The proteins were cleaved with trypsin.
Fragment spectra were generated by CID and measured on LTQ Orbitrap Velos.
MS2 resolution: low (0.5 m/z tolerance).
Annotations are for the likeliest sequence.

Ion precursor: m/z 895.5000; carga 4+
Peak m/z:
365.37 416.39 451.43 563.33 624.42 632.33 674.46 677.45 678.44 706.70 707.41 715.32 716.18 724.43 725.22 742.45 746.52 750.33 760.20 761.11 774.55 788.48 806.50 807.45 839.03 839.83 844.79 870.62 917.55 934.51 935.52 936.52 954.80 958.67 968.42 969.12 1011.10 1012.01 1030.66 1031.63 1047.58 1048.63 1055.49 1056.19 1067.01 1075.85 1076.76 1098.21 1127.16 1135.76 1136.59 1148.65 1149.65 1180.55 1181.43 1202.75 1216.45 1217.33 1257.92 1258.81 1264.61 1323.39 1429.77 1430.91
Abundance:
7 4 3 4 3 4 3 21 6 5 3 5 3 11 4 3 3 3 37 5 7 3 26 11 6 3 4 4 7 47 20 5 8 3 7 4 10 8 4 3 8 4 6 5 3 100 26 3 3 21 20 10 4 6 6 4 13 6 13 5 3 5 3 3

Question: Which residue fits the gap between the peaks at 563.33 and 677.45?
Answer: The two peaks differ by 114.12; this matches asparagine (N), residue mass 114.04.

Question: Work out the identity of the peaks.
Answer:
416.39	y3
563.33	y4
677.45	y5
678.44	y5 isotope
724.43	b8^2
746.52	a4
760.20	b9^2
774.55	b4
788.48	y6-18
806.50	y6
807.45	y6 isotope
870.62	b5-17
934.51	y7
935.52	y7 isotope
954.80	b12^2
958.67	b6
1011.10	b13^2
1047.58	y8
1048.63	y8 isotope
1075.85	b14^2
1148.65	y9
1149.65	y9 isotope
1216.45	b17^2
1257.92	b18-18^2
1323.39	b19^2
1429.77	y12
1430.91	b8-17

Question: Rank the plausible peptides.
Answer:
#1 [iTRAQ8plex]-LQEVIAGK[iTRAQ8plex]APEYLEPLATLQENM[Oxidation]QIR: 99%

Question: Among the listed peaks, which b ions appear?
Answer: b4, b6, b8, b9, b12, b13, b14, b17 and b19.

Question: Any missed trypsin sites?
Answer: Missed after K8; count 1.

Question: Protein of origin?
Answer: Breast cancer metastasis-suppressor 1-like (Predicted), isoform CRA_b (Brms1l, B1WC78, Rattus norvegicus), residues 91 to 116.

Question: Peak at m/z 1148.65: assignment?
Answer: The ion at m/z 1148.65 is y9, corresponding to the last 9 residues (TLQENMQIR), charge 1+.